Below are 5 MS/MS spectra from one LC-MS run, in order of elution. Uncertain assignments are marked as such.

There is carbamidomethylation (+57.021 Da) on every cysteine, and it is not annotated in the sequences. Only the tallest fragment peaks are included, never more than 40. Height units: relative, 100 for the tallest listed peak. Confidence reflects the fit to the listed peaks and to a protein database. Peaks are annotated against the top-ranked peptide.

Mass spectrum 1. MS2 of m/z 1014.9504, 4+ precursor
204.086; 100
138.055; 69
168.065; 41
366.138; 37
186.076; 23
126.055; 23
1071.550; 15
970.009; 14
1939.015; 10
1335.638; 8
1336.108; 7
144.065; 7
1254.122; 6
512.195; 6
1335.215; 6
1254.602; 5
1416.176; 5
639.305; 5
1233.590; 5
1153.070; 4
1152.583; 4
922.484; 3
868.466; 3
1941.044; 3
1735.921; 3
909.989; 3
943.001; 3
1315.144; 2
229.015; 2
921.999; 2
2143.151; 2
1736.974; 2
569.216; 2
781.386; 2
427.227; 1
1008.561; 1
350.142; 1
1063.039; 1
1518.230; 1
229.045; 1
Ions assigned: 427.227 is y(4) | 639.305 is y(6) | 781.386 is y(8) | 1008.561 is y(10) | 138.055 is HexNAc fragment oxonium | 144.065 is HexNAc fragment oxonium | 168.065 is HexNAc-2H2O oxonium | 186.076 is HexNAc-H2O oxonium | 204.086 is HexNAc oxonium | 366.138 is HexHexNAc oxonium | 512.195 is HexHexNAcFuc oxonium | 868.466 is Y0^2+ | 970.009 is Y1^2+ | 1071.550 is Y2^2+ | 1152.583 is Y3^2+ | 1233.590 is Y4^2+ | 1735.921 is Y0 | 1939.015 is Y1
Possible identities:
#1 KANATIEVKAAPDITGH, glycosylated (about 2321 Da of glycan, composition uncertain) (90%)

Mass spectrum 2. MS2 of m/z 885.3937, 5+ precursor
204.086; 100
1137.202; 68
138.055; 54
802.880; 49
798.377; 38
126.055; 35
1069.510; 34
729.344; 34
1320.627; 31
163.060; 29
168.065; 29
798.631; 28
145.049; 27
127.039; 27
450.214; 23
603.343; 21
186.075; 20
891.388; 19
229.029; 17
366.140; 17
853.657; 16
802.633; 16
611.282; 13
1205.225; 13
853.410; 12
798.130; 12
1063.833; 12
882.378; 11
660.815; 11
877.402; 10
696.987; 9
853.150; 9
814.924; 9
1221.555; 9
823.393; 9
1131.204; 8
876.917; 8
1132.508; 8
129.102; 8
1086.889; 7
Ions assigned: no assignments
Possible identities: no confident match

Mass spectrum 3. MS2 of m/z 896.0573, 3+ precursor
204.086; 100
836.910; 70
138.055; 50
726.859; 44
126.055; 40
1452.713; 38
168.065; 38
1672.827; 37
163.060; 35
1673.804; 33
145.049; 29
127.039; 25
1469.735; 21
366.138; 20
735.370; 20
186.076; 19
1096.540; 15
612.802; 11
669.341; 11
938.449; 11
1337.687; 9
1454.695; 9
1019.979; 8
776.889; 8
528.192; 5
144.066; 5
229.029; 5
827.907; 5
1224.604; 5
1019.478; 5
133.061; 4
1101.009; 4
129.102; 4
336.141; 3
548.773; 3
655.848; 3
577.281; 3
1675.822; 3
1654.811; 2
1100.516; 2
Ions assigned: 133.061 is y(1) | 1096.540 is b(9) | 548.773 is b(9)^2+ | 577.281 is b(10)^2+ | 1224.604 is b(11) | 612.802 is b(11)^2+ | 1337.687 is b(12) | 669.341 is b(12)^2+ | 138.055 is HexNAc fragment oxonium | 144.066 is HexNAc fragment oxonium | 168.065 is HexNAc-2H2O oxonium | 186.076 is HexNAc-H2O oxonium | 204.086 is HexNAc oxonium | 366.138 is HexHexNAc oxonium | 528.192 is Hex2HexNAc oxonium | 735.370 is Y0^2+ | 836.910 is Y1^2+ | 938.449 is Y2^2+ | 1019.478 is Y3^2+ | 1100.516 is Y4^2+ | 1469.735 is Y0 | 1672.827 is Y1 | 1019.979 is Y3^2+ iso1 | 1101.009 is Y4^2+ iso1
Possible identities:
#1 KGRDIYTFDGALN[Glycan:HexNAc2Hex5] (90%)
Modified residues: an N-glycan of composition HexNAc2Hex5 on N13 | Theoretical neutral mass: 2685.1539 Da | Explained intensity: 62% | Bonds covered: 4 of 12 | Order not shown by the fragments: K1-D9

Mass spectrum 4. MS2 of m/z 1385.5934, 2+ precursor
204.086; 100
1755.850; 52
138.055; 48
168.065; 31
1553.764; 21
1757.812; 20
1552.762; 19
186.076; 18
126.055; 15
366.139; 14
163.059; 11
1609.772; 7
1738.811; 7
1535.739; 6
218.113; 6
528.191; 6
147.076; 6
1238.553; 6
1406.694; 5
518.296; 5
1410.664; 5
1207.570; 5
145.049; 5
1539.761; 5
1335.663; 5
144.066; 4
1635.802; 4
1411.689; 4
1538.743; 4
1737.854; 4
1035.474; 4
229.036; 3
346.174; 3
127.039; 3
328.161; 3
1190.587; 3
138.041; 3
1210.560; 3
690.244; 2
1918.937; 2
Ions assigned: 147.076 is y(1) | 218.113 is y(2) | 346.174 is y(3) | 1035.474 is y(9) | 518.296 is b(4) | 1335.663 is b(11) | 1406.694 is b(12) | 328.161 is y(3)-H2O | 1190.587 is b(10)-NH3 | 138.055 is HexNAc fragment oxonium | 144.066 is HexNAc fragment oxonium | 168.065 is HexNAc-2H2O oxonium | 186.076 is HexNAc-H2O oxonium | 204.086 is HexNAc oxonium | 366.139 is HexHexNAc oxonium | 528.191 is Hex2HexNAc oxonium | 1552.762 is Y0 | 1755.850 is Y1 | 1553.764 is Y0 iso1
Possible identities:
#1 KFLEPYN[Glycan:HexNAc2Hex5]DSIQAQ picked at isotope +1 (90%)
Modified residues: an N-glycan of composition HexNAc2Hex5 on N7 | Theoretical neutral mass: 2768.1798 Da | Explained intensity: 74% | Bonds covered: 4 of 12 | Order not shown by the fragments: K1-E4, P5-I10

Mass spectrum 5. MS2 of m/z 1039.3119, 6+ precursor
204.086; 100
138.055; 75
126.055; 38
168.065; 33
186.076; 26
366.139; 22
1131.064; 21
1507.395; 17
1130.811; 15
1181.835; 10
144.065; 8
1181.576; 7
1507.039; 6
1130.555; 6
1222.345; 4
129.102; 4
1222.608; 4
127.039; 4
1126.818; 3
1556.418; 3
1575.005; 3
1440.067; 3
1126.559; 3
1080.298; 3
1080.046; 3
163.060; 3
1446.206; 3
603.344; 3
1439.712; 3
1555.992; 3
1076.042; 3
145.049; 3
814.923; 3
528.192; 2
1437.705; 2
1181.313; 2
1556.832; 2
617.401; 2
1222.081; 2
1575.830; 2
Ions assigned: no assignments
Possible identities: not identified

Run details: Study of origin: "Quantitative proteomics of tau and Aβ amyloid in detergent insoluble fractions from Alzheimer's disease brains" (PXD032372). Biological source: Homo sapiens. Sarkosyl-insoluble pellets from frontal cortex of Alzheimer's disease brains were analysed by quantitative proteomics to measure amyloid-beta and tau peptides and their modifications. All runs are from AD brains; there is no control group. Conditions of this sample: material: frontal cortex; clinical group: Alzheimer's disease. Enzyme: Lys-N. Setup: Orbitrap Eclipse, HCD.